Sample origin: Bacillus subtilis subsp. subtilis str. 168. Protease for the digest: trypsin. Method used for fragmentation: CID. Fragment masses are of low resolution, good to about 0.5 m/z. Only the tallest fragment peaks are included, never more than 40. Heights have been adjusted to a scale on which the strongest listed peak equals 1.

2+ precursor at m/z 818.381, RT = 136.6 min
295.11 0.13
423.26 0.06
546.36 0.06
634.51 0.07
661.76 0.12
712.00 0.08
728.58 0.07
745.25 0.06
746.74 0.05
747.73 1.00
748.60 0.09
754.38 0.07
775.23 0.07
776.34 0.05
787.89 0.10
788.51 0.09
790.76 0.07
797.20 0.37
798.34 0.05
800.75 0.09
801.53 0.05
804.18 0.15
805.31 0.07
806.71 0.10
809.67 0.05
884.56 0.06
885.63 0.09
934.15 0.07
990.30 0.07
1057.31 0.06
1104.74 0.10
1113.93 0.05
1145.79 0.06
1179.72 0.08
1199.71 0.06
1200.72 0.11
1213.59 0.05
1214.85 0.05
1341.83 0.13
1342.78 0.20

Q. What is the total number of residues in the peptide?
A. Residues: 14.

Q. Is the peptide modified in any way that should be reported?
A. Yes - carbamylation on the N-terminus.

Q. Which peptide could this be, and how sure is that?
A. [Carbamyl]-VADEPFEGDPLKFE, good

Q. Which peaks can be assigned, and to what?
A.
295.11	y2
423.26	y3
712.00	y12++
747.73	y13++
788.51	y7-NH3
1213.59	b11
1341.83	b12